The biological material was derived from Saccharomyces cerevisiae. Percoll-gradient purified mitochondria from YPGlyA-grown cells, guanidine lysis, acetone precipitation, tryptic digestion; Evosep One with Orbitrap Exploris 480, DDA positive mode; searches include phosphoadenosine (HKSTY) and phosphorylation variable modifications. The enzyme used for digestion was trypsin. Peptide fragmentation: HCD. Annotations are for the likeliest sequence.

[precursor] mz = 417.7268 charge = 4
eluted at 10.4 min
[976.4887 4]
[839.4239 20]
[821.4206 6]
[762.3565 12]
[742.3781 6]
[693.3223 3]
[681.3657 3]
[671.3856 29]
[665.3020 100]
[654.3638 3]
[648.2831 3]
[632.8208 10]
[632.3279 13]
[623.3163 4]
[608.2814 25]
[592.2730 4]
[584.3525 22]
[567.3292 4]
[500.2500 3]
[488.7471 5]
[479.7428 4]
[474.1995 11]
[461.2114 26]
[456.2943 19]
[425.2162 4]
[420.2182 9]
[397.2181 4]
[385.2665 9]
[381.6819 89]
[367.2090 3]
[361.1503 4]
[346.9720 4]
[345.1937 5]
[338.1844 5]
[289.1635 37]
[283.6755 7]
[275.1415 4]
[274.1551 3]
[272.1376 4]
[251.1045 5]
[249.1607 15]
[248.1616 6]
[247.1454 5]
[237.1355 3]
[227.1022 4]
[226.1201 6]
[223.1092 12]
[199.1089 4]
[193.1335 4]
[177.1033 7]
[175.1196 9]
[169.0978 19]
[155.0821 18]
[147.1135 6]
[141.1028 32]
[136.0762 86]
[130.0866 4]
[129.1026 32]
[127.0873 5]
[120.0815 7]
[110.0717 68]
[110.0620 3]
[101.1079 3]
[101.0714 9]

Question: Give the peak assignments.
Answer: a1 101.1079; immonium H 110.0717; y1-H2O 129.1026; y1-NH3 130.0866; immonium Y 136.0762; y1 147.1135; y2 248.1616; b2-H2O 274.1551; b2-NH3 275.1415; internal TVH 338.1844; y3-H2O 367.2090; y7(2+) 420.2182; internal STVH 425.2162; y8-H2O(2+) 479.7428; y8(2+) 488.7471; y4 500.2500; internal PEIDH 592.2730; y11-H2O(2+) 623.3163; y11(2+) 632.3279; internal PEIDHT 693.3223; y6 742.3781; y7-H2O 821.4206; y7 839.4239; y8 976.4887

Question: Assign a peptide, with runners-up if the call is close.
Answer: KYISTVHPEIDHTK - 99%
Likely co-fragmented peptide: APGFGDNR, 2+, precursor 417.20. Ions: b2 169.0978; y1 175.1196; b3 226.1201; y2 289.1635; y4 461.2114; y5 608.2814; y6 665.3020; y7 762.3565